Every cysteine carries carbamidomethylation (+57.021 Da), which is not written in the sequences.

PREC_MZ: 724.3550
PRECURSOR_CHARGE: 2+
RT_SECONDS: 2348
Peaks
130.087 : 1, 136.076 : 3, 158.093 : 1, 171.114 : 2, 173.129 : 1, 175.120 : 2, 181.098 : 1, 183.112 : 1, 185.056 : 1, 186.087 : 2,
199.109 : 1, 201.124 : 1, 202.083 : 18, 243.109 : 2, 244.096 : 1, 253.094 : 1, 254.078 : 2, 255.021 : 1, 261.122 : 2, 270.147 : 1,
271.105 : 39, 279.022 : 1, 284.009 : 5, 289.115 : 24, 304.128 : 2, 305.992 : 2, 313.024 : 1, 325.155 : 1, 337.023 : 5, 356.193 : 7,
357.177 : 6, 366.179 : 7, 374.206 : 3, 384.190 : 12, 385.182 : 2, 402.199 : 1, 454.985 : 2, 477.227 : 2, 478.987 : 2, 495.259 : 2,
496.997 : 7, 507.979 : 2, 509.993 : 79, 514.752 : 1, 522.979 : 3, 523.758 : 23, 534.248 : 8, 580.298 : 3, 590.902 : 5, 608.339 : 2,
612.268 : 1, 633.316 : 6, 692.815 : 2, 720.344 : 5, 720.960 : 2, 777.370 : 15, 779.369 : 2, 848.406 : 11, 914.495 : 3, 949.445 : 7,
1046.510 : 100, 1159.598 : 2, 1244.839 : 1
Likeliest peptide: SNSLPTAGSVGGGMGR (high)
Mods: none; Molecular formula: C57H98N20O22S; Calculated monoisotopic mass: 1446.6885 Da; Precursor error: +4.8 ppm; Share of listed intensity explained: 64%; Source protein: Protein Smaug homolog 1 (SAMD4A, Q9UPU9); Location: 578-593; Taxon: Homo sapiens; Stretches of unproven order: S1-N2, G12-G15
Annotated peaks: 158.093 = y1-NH3, 171.114 = int PT-CO, 173.129 = int SL-CO, 175.120 = y1, 181.098 = int PT-H2O, 183.112 = int SL-H2O, 185.056 = b2-NH3, 199.109 = int PT, 201.124 = int SL, 202.083 = b2, 261.122 = a3, 270.147 = int PTA, 271.105 = b3-H2O, 289.115 = b3, 374.206 = a4, 384.190 = b4-H2O, 402.199 = b4, 477.227 = y5, 514.752 = y12-H2O++, 523.758 = y12++, 534.248 = y6, 580.298 = y13++, 633.316 = y7, 720.344 = y8, 777.370 = y9, 848.406 = y10, 949.445 = y11, 1046.510 = y12, 1159.598 = y13

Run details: Species of origin: Homo sapiens. Fragmentation: HCD.